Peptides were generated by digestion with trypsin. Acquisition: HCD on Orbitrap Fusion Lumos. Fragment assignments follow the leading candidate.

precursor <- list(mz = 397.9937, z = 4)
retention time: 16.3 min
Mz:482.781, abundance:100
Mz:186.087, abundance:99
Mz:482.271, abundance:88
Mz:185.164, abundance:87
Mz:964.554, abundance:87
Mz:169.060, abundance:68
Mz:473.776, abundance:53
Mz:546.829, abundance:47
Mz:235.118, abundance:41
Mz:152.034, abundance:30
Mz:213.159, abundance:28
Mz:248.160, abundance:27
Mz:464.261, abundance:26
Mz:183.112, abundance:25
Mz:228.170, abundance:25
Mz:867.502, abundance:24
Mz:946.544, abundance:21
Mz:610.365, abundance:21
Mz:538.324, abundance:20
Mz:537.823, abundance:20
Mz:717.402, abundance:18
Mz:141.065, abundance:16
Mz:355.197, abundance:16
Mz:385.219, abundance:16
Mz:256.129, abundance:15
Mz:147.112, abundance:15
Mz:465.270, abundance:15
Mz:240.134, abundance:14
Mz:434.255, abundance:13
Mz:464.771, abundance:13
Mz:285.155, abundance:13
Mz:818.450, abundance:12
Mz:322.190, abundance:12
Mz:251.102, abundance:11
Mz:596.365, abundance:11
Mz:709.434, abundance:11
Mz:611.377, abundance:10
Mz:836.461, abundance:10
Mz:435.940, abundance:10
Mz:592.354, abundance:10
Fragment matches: {"147.11": "y1", "248.16": "y2", "385.22": "y3", "482.27": "y4", "610.37": "y5", "709.43": "y6", "867.50": "y8", "434.26": "y8^2", "964.55": "y9", "482.78": "y9^2", "322.19": "y9^3", "546.83": "y10^2", "596.37": "y11^2", "186.09": "b2", "285.16": "b3", "464.26": "y4-H2O", "592.35": "y5-H2O", "946.54": "y9-H2O", "473.78": "y9-H2O^2", "537.82": "y10-H2O^2", "169.06": "b2-NH3", "185.16": "internal VL-CO", "213.16": "internal VL", "228.17": "internal VK", "235.12": "internal PH", "256.13": "internal PGT", "355.20": "internal PGTV", "538.32": "y10-H2O^2 isotope"}
Possible sequences:
1) GQVLVKPGTVKPHTK, almost certain, 99%
Chemical formula: C72H125N21O19
Precursor error: -0.2 ppm
Explained intensity: 84%
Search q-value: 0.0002
Observed mass: 1587.946 Da